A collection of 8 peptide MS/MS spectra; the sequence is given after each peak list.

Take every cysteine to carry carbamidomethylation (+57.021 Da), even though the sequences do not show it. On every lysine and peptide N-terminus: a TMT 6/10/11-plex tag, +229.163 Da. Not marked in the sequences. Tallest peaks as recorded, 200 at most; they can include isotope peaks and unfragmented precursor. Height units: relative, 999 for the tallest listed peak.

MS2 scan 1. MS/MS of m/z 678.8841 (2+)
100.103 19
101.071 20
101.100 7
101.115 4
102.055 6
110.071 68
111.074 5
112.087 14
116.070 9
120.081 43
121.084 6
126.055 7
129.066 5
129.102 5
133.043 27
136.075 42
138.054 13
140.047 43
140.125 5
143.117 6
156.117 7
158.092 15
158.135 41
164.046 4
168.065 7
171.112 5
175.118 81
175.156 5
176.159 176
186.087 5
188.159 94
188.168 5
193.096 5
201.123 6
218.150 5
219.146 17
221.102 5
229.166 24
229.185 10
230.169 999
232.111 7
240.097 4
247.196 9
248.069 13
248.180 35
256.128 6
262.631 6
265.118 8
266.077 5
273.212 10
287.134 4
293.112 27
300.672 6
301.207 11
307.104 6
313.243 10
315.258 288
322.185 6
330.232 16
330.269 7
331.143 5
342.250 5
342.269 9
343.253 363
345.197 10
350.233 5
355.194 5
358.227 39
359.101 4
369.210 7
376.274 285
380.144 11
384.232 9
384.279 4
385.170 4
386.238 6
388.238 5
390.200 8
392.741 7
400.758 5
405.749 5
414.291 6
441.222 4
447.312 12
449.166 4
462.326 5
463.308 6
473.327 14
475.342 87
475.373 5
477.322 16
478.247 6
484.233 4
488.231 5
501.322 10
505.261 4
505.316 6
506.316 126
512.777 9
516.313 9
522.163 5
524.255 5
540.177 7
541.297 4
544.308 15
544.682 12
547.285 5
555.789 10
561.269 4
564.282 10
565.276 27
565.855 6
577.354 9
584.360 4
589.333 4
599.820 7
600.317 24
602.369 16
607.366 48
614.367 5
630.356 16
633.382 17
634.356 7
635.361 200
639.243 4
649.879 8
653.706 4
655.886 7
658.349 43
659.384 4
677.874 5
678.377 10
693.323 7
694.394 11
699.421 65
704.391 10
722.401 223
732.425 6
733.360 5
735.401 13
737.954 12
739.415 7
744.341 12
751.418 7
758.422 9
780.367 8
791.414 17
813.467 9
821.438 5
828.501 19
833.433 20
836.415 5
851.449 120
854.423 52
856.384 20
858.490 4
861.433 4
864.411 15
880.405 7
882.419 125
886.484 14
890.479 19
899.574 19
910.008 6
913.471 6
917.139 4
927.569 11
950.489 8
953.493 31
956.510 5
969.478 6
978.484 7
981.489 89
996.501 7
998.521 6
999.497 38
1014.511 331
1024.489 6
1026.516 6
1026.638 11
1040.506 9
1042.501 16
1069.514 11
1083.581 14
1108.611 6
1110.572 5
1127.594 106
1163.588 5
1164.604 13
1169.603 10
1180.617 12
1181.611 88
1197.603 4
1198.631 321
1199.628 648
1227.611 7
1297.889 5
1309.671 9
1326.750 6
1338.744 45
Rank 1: IYESCVK [0.99]
Theoretical neutral mass: 1355.7525 Da
Precursor mass error: +0.9 ppm
From protein: Glycogen [starch] synthase (NEMVEDRAFT_v1g164483, A7RZD4)
Precursor neutral mass: 1355.754 Da
Stretches of unproven order: S4-C5
Explained peaks:
imm E	102.055
imm C(cam)	133.043
imm Y	136.075
cleaved tag	230.169
a1	315.258
b1	343.253
y1	376.274
internal-YES	380.144
y2	475.342
b2	506.316
internal-YESC	540.177
a3	607.366
b3	635.361
y4-18	704.391
y5-18	833.433
y5	851.449
a5	854.423
b5-18	864.411
b5	882.419
a6	953.493
b6	981.489
y6-18	996.501
y6	1014.511

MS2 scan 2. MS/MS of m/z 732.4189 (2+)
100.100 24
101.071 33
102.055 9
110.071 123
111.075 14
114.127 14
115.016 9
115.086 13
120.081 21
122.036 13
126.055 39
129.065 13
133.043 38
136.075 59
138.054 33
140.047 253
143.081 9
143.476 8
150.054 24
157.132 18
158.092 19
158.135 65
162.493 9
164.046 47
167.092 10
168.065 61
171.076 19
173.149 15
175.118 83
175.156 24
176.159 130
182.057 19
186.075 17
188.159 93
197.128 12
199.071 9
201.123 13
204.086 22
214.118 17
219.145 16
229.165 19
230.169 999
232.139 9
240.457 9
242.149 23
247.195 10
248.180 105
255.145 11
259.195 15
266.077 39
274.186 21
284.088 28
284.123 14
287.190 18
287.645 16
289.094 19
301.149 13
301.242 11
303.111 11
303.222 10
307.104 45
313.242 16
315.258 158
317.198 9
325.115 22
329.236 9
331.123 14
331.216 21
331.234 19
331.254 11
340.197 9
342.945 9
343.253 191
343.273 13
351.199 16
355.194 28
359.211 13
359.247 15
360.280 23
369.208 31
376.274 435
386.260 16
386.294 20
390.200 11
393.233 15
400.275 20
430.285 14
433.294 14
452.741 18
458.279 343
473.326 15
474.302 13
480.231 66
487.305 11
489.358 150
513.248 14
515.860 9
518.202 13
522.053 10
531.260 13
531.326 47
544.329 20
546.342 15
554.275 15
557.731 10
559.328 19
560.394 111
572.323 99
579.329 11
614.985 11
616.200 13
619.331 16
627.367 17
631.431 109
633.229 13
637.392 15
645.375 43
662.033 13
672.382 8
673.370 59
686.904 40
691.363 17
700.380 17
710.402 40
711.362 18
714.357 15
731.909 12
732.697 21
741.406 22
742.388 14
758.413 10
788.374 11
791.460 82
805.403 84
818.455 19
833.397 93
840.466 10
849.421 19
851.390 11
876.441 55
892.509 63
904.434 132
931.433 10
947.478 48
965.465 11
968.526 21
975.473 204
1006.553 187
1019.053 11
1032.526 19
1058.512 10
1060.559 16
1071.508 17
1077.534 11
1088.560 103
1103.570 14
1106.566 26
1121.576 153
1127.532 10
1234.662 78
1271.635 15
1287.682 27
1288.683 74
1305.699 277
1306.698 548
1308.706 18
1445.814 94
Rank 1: IDNTCAALK [0.99]
Theoretical neutral mass: 1462.8219 Da
Precursor mass error: +0.9 ppm
From protein: Tektin (NEMVEDRAFT_v1g243989, A7SAK1)
Precursor neutral mass: 1462.823 Da
Stretches of unproven order: none
Explained peaks:
imm C(cam)	133.043
cleaved tag	230.169
internal-CAA	303.111
a1	315.258
internal-DNT	331.123
b1	343.253
y1-17	359.247
y1	376.274
a2	430.285
b2	458.279
y2	489.358
a3	544.329
y3	560.394
b3	572.323
y4	631.431
a4	645.375
b4	673.370
y5	791.460
a5	805.403
b5	833.397
a6	876.441
y6	892.509
b6	904.434
a7	947.478
b7	975.473
y7	1006.553
a8	1060.559
b8	1088.560
y8-18	1103.570
y8	1121.576

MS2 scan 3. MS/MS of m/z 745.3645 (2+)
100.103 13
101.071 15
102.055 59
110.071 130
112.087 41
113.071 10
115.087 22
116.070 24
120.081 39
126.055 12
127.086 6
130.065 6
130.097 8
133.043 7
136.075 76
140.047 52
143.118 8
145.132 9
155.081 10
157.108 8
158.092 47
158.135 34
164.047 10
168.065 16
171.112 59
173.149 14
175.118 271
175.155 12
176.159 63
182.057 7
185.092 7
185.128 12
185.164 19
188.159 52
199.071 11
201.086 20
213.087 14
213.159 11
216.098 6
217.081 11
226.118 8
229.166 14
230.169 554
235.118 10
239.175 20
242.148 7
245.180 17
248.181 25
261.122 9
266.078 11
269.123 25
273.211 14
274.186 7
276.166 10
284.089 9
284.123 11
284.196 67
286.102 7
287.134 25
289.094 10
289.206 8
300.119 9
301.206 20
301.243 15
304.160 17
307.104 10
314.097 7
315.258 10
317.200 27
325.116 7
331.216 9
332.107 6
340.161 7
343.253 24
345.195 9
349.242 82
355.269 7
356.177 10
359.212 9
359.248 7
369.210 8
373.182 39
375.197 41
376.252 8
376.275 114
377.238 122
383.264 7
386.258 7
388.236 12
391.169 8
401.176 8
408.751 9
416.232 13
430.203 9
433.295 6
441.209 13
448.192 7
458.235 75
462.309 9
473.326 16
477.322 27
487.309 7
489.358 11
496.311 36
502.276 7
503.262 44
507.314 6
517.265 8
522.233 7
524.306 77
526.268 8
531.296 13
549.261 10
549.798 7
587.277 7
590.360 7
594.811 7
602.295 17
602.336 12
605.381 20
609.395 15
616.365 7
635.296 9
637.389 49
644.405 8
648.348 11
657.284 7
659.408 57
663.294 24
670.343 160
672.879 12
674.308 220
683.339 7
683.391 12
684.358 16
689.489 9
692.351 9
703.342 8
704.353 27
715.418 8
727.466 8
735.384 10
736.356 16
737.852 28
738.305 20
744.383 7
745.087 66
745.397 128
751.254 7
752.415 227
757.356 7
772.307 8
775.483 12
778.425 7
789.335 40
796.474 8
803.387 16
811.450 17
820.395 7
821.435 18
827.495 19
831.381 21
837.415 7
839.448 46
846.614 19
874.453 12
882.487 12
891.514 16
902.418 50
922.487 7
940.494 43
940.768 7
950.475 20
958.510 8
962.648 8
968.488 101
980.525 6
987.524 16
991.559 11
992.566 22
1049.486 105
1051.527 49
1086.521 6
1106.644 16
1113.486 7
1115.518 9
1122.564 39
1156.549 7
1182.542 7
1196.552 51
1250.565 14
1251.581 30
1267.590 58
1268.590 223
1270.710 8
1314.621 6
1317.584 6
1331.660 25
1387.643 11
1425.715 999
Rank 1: FFLDSEM(+15.99)AER [0.99]
Theoretical neutral mass: 1488.7122 Da
Precursor mass error: +1.5 ppm
From protein: Uncharacterized protein (NEMVEDRAFT_v1g224047, A8DUW1)
Precursor neutral mass: 1488.714 Da
Stretches of unproven order: none
Explained peaks:
imm E	102.055
imm R-17	112.087
imm F	120.081
y1-18	157.108
y1-17	158.092
y1	175.118
cleaved tag	230.169
y2-17	287.134
y2	304.160
internal-DSE-18	314.097
internal-DSE	332.107
a1	349.242
y3	375.197
b1	377.238
y4-64	458.235
a2	496.311
y4	522.233
b2	524.306
y5-64	587.277
a3	609.395
b3	637.389
y6-64	674.308
parent-18(2+)	736.356
y6	738.305
b4	752.415
y7-64	789.335
a5	811.450
b5-18	821.435
b5	839.448
y8-64	902.418
a6	940.494
b6-18	950.475
b6	968.488
y9-64	1049.486
b7-64	1051.527
y9	1113.486
b7	1115.518
b8-64	1122.564

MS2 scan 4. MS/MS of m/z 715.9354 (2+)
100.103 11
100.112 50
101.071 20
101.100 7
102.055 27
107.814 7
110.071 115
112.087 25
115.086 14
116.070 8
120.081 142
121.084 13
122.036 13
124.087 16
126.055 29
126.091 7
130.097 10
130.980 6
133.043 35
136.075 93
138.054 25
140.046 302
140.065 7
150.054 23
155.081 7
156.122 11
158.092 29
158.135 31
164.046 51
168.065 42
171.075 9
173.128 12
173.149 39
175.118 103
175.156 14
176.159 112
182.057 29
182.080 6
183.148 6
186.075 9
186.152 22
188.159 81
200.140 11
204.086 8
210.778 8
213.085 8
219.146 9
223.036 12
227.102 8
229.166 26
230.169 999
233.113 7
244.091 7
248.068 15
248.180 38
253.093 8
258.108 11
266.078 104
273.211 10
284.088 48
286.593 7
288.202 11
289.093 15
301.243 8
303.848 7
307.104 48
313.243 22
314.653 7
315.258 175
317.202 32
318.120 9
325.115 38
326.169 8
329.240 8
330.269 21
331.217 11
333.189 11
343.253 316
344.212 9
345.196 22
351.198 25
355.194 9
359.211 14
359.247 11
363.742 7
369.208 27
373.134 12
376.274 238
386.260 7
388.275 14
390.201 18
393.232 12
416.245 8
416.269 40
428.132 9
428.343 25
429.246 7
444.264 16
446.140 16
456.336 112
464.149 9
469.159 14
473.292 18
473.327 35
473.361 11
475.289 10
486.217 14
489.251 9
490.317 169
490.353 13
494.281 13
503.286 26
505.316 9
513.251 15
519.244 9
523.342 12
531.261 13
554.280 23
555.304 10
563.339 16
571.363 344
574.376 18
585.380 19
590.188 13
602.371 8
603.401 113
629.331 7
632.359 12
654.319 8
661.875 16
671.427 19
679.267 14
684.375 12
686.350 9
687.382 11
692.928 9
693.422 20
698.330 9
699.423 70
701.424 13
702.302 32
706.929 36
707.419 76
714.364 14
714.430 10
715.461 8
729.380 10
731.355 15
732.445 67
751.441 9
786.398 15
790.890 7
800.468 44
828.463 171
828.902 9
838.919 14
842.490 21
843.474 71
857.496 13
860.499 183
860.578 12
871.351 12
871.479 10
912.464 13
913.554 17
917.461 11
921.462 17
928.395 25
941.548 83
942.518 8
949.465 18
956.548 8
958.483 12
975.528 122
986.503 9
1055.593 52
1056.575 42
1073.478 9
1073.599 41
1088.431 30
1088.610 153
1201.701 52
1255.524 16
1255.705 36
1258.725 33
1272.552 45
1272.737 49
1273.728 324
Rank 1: LLDQEINK [0.99]
Theoretical neutral mass: 1429.8546 Da
Precursor mass error: +1.1 ppm
From protein: K Homology domain-containing protein (NEMVEDRAFT_v1g141408, A7T170)
Precursor neutral mass: 1429.856 Da
Stretches of unproven order: none
Explained peaks:
imm Q	101.071
imm E	102.055
cleaved tag	230.169
a1	315.258
b1	343.253
y1-17	359.247
internal-DQE	373.134
y1	376.274
a2	428.343
b2	456.336
y2-17	473.292
internal-LDQE	486.217
y2	490.317
b3	571.363
y3	603.401
a4	671.427
b4	699.423
parent-18(2+)	706.929
parent-17(2+)	707.419
y4-18	714.430
y4	732.445
a5	800.468
b5	828.463
y5-18	842.490
y5-17	843.474
y5	860.499
a6	913.554
b6	941.548
y6	975.528
b7	1055.593
y7	1088.610

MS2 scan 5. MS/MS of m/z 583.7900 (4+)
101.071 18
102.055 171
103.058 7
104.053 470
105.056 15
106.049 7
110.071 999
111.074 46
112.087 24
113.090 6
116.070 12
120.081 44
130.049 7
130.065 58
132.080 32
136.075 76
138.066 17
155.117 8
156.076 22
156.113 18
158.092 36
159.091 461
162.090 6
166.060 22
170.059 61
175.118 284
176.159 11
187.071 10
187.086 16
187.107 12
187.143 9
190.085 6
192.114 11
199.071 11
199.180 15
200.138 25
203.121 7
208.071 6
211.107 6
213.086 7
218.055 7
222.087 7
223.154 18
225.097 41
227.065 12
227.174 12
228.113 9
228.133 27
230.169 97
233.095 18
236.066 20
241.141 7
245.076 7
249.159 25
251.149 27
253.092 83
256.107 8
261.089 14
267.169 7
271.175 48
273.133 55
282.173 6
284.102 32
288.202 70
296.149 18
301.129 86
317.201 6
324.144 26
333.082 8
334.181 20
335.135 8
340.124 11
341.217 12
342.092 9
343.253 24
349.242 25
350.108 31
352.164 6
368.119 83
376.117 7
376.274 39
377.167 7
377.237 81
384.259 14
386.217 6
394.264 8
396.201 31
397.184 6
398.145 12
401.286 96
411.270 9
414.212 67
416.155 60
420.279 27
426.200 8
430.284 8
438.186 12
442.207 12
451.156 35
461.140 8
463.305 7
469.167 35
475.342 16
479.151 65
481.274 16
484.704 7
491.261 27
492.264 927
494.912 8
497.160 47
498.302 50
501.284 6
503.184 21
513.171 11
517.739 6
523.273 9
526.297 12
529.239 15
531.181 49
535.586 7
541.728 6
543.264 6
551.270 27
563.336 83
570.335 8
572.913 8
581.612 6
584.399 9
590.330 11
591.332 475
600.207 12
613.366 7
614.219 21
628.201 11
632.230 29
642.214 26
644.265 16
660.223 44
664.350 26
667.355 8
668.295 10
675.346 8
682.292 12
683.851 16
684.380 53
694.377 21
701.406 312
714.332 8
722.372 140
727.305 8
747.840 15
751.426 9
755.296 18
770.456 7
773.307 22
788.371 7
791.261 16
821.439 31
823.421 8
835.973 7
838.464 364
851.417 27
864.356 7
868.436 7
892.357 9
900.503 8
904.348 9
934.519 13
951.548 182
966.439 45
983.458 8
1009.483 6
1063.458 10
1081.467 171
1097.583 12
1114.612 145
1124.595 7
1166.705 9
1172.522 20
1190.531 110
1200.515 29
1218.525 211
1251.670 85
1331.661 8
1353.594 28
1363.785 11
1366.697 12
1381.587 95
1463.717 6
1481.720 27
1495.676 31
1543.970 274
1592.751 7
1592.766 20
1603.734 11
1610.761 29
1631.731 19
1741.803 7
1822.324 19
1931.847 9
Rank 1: FDVMEDDHYIHWNLIR [0.99]
Theoretical neutral mass: 2331.1309 Da
Precursor mass error: -0.0 ppm
From protein: CARD domain-containing protein (NEMVEDRAFT_v1g160179, A7RLM8)
Precursor neutral mass: 2331.131 Da
Stretches of unproven order: W12-N13
Explained peaks:
imm E	102.055
imm E+i	103.058
imm M	104.053
imm M+i	105.056
imm H	110.071
imm H+i	111.074
imm R-17	112.087
imm R-17+i	113.090
imm F	120.081
imm Y	136.075
y1-17	158.092
imm W	159.091
y1	175.118
internal-LI-28	199.180
internal-NL-28	200.138
internal-IH-28	223.154
internal-DH-28	225.097
internal-ED-18	227.065
internal-LI	227.174
internal-NL	228.133
cleaved tag	230.169
internal-ME-28	233.095
internal-ED	245.076
internal-IH	251.149
internal-DH	253.092
internal-ME	261.089
y2-17	271.175
internal-HY-28	273.133
y2	288.202
internal-HW-28	296.149
internal-HY	301.129
internal-HW	324.144
internal-NLI	341.217
a1	349.242
internal-DDH	368.119
internal-MED	376.117
b1	377.237
y3-17	384.259
y3	401.286
internal-HYI	414.212
internal-DHY	416.155
internal-HWN	438.186
b2	492.264
internal-EDDH	497.160
y4-17	498.302
internal-DHYI	529.239
internal-DDHY	531.181
internal-HYIH	551.270
a3	563.336
b3	591.332
b9-18(2+)	682.292
y10(2+)	683.851
y5-17	684.380
a4	694.377
y5	701.406
b4	722.372
b10(2+)	747.840
y6-17	821.439
a5	823.421
y6	838.464
b5	851.417
y7-17	934.519
y7	951.548
b6	966.439
b7-18	1063.458
b7	1081.467
y8-17	1097.583
y8	1114.612
a8	1190.531
b8-18	1200.515
b8	1218.525
y9	1251.670
a9	1353.594
y10	1366.697
b9	1381.587
y11-18	1463.717
y11	1481.720
y12-18	1592.766
a11	1603.734
y12	1610.761
b11	1631.731
y13	1741.803
b13	1931.847

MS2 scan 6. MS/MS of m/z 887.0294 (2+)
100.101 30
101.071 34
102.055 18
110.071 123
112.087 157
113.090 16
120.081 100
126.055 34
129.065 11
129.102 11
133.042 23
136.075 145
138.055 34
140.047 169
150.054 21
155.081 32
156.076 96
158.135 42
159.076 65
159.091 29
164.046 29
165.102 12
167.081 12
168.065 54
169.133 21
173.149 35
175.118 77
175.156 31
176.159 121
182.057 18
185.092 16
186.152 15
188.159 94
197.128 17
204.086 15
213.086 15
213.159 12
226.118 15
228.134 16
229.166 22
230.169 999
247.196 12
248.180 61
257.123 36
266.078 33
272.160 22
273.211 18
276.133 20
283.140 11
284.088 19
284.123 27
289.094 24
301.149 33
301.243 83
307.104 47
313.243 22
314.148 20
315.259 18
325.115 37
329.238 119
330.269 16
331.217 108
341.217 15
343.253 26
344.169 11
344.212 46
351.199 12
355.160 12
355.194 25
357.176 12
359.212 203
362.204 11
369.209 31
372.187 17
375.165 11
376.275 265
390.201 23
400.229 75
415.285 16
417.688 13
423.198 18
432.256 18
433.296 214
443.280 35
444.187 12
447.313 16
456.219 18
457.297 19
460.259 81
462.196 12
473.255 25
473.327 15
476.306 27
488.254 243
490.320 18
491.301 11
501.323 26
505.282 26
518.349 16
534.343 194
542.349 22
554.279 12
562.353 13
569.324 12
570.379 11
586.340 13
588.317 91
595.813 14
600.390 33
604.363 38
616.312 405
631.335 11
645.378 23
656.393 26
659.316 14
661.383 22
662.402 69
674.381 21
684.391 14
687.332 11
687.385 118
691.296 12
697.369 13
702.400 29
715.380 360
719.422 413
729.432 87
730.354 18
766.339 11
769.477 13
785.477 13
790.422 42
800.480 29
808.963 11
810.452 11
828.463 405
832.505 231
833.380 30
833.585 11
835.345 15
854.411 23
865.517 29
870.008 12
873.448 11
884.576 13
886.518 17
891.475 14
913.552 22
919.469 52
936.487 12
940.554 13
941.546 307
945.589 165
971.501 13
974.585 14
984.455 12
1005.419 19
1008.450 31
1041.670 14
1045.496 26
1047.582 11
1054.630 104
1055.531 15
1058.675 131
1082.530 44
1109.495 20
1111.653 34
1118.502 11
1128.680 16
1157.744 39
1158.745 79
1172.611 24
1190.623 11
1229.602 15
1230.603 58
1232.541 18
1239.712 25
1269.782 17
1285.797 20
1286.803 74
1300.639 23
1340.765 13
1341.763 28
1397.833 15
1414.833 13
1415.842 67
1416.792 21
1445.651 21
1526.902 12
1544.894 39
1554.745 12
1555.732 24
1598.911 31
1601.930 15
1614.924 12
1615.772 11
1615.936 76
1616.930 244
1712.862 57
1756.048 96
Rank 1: EEQVLLLGQTGK [0.99]
Theoretical neutral mass: 1772.0449 Da
Precursor mass error: -0.4 ppm
From protein: Uncharacterized protein (NEMVEDRAFT_v1g236748, A7RYG0)
Precursor neutral mass: 1772.044 Da
Stretches of unproven order: none
Explained peaks:
imm Q	101.071
imm E	102.055
internal-TG	159.076
internal-VL	213.159
internal-QV	228.134
cleaved tag	230.169
a1	331.217
internal-QVL	341.217
internal-EQV	357.176
b1	359.212
y1	376.275
y2-18	415.285
y2	433.296
a2	460.259
b2	488.254
y3	534.343
a3	588.317
b3	616.312
y4-17	645.378
y4	662.402
a4	687.385
b4-18	697.369
y5-17	702.400
b4	715.380
y5	719.422
b5-18	810.452
b5	828.463
y6	832.505
a6	913.552
b6	941.546
y7	945.589
b7	1054.630
y8	1058.675
b8	1111.653
y9	1157.744
b9	1239.712
y10	1285.797
b10	1340.765
y11	1414.833

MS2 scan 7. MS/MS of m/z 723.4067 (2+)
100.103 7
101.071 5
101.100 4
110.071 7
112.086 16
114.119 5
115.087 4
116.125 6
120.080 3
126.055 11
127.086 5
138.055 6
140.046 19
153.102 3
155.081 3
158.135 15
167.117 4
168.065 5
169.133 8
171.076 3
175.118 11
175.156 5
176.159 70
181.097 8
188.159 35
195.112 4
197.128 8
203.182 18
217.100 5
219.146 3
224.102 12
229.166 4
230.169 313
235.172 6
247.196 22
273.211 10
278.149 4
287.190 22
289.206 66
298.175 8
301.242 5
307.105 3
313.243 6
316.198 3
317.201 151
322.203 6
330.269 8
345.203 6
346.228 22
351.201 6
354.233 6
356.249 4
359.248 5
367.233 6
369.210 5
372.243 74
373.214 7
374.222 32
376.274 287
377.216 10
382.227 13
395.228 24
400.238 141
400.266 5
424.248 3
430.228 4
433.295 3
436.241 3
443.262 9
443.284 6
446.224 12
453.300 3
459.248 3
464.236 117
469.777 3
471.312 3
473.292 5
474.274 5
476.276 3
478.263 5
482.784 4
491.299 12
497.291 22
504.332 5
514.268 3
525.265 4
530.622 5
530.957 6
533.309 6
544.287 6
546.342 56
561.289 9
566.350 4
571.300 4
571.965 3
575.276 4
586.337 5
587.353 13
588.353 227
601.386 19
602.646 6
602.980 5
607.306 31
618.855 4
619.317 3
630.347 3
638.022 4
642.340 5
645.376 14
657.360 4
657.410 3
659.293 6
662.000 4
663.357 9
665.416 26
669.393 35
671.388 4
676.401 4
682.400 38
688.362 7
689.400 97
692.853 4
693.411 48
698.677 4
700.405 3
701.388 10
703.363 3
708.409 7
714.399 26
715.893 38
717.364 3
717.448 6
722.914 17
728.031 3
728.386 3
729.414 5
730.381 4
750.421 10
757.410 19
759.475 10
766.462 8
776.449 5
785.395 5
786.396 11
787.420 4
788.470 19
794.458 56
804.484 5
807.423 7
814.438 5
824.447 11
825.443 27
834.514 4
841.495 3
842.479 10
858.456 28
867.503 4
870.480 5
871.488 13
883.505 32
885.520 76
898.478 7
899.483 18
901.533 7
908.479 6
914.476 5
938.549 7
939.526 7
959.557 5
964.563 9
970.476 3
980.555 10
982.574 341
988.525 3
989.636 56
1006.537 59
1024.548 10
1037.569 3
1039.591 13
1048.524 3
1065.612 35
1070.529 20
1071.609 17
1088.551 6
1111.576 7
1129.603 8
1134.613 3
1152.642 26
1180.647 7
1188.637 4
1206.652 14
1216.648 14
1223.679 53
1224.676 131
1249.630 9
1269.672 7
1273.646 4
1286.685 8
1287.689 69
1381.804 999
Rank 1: SM(+15.99)PPVTPDK [0.99]
Theoretical neutral mass: 1444.8001 Da
Precursor mass error: -0.9 ppm
From protein: VWFA domain-containing protein (NEMVEDRAFT_v1g207953, A7S7E3)
Precursor neutral mass: 1444.799 Da
Stretches of unproven order: none
Explained peaks:
cleaved tag	230.169
a1	289.206
internal-PVT	298.175
b1	317.201
y4(2+)	345.203
y1-17	359.248
y1	376.274
internal-PPVT	395.228
b2-64	400.238
a2	436.241
y6(2+)	443.262
b2-18	446.224
b2	464.236
y2-18	473.292
y2-17	474.274
y7-18(2+)	482.784
y2	491.299
b3-64	497.291
b3	561.289
y3	588.353
internal-PPVTPD	607.306
y4-18	671.388
y4	689.400
b5-64	693.411
parent-18(2+)	714.399
a5	729.414
b5	757.410
y5	788.470
b6-64	794.458
b6	858.456
y6-18	867.503
y6	885.520
y7-18	964.563
y7	982.574
b8-64	1006.537
y8-64	1065.612
b8	1070.529
y8	1129.603

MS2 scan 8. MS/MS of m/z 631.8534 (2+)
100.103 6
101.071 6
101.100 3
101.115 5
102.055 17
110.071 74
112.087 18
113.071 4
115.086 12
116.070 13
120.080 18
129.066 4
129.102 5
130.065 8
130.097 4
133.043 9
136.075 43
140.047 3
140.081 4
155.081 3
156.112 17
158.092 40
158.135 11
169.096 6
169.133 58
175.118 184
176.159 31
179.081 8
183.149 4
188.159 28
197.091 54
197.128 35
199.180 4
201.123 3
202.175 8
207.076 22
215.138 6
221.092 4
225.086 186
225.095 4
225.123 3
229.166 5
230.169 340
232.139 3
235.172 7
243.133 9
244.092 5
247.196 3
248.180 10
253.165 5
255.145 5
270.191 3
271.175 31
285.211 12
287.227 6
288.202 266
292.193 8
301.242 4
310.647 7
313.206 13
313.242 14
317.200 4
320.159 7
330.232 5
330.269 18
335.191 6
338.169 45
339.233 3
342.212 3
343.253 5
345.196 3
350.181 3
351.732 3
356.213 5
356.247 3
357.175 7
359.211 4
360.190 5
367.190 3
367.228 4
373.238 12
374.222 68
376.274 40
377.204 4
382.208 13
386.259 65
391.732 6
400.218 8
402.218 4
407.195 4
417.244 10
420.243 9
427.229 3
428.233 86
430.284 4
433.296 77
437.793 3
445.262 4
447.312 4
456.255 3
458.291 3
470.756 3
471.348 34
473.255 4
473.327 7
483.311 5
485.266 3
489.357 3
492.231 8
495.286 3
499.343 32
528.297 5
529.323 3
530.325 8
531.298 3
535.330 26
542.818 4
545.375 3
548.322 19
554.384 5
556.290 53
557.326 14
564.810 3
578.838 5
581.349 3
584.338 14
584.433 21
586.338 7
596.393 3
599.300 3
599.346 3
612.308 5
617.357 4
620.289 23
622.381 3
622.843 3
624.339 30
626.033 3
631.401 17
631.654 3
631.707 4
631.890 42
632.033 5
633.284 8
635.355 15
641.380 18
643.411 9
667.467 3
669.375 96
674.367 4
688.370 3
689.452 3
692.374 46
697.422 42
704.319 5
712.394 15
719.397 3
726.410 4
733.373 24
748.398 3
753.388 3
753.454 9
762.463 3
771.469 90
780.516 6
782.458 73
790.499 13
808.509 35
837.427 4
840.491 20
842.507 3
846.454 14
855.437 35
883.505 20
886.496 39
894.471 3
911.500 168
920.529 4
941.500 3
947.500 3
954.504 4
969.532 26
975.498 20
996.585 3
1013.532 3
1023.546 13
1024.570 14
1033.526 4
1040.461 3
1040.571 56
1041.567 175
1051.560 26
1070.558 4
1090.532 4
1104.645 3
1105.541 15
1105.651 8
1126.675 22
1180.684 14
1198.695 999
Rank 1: M(+15.99)DQLIEIR [0.99]
Theoretical neutral mass: 1261.6903 Da
Precursor mass error: +1.5 ppm
From protein: Acetyltransferase component of pyruvate dehydrogenase complex (NEMVEDRAFT_v1g227398, A7SQK2)
Precursor neutral mass: 1261.692 Da
Stretches of unproven order: none
Explained peaks:
imm Q	101.071
imm E	102.055
imm R-17	112.087
y1-17	158.092
y1	175.118
cleaved tag	230.169
y2-18	270.191
y2-17	271.175
y2	288.202
y5-18(2+)	313.206
b1	377.204
y3-17	400.218
y3	417.244
b2-64	428.233
b2	492.231
y4	530.325
b3-64	556.290
b3	620.289
parent-18(2+)	622.843
y5	643.411
b4-64	669.375
b4	733.373
y6-18	753.454
y6	771.469
b5-64	782.458
b5	846.454
y7	886.496
b6-64	911.500
a6	947.500
b6	975.498

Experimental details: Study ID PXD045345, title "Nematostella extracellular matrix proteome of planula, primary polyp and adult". Origin (species): Nematostella vectensis. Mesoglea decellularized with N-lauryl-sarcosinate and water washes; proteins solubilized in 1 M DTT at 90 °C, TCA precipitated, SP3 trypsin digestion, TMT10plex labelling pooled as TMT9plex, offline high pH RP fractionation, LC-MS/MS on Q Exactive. Proteins were cut into peptides with trypsin. Measurements were performed with Q Exactive as the instrument.